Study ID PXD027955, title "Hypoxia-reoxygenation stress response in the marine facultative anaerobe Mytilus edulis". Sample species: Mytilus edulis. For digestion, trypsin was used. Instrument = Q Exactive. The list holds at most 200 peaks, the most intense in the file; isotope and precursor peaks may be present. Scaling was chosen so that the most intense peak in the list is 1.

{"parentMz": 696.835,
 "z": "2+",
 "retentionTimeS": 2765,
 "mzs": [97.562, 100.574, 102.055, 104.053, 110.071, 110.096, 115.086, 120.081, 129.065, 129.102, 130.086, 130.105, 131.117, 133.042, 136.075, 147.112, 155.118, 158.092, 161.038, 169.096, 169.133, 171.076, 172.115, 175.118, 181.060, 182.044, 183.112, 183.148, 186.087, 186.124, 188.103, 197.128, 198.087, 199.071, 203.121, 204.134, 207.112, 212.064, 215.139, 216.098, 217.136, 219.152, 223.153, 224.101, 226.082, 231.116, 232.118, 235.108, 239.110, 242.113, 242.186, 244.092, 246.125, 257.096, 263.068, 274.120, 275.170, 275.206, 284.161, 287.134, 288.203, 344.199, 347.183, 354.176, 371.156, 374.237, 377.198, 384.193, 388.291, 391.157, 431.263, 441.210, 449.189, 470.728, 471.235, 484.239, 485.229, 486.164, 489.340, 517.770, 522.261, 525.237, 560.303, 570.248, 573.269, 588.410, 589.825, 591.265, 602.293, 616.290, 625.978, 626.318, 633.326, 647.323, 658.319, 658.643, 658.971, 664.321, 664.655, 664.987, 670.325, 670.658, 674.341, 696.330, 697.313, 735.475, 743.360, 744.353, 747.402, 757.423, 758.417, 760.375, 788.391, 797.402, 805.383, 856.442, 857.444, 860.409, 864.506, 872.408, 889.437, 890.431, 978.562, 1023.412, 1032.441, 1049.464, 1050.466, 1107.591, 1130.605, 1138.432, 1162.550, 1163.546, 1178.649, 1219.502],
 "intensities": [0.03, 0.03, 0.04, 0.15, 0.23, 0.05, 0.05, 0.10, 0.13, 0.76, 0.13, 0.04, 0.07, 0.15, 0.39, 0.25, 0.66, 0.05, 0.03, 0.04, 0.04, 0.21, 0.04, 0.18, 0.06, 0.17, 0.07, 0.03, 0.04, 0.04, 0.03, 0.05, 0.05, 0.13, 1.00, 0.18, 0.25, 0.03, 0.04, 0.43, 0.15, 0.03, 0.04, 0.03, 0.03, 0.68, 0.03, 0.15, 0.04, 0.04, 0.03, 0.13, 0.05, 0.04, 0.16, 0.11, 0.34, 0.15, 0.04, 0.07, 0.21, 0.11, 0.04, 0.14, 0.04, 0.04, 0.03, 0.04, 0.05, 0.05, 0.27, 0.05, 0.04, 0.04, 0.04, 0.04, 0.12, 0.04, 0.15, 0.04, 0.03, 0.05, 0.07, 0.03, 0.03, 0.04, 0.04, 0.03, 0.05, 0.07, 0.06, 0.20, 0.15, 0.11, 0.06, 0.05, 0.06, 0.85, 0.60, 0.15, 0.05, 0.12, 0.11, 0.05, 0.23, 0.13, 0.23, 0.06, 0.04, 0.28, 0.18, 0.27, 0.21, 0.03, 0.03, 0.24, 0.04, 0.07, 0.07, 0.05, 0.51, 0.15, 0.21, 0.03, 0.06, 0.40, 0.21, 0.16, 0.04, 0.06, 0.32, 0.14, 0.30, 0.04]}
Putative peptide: VMLC[Carbamidomethyl]TNNEGVAGK
Reliability: 99%
Modified residues: carbamidomethylation on C4
Theoretical neutral mass: 1391.6537 Da
Residues whose order the peaks leave open: V1-M2
Interpreted peaks: 147.11 [y1+], 204.13 [y2+], 275.17 [y3+], 374.24 [y4+], 431.26 [y5+], 560.30 [y6+], 674.34 [y7+], 788.39 [y8+], 889.44 [y9+], 1049.46 [y10+], 525.24 [y10++], 1162.55 [y11+], 231.12 [b2+], 344.20 [b3+], 129.10 [y1-H2O+], 130.09 [y1-NH3+], 186.12 [y2-H2O+], 872.41 [y9-NH3+], 1032.44 [y10-NH3+], 573.27 [y11-NH3++], 203.12 [a2+], 102.06 [Imm-E], 104.05 [Imm-M], 133.04 [Imm-C(cam)], 130.11 [y1-H2O+ isotope], 232.12 [b2+ isotope], 1050.47 [y10+ isotope], 1163.55 [y11+ isotope]
Probable second peptide in the scan: TNAENEFVTIKK, charge 2, m/z 697.37; its peaks: 216.10 [b2+], 275.21 [y2+], 287.13 [b3+], 388.29 [y3+], 489.34 [y4+], 588.41 [y5+], 735.48 [y6+], 978.56 [y8+]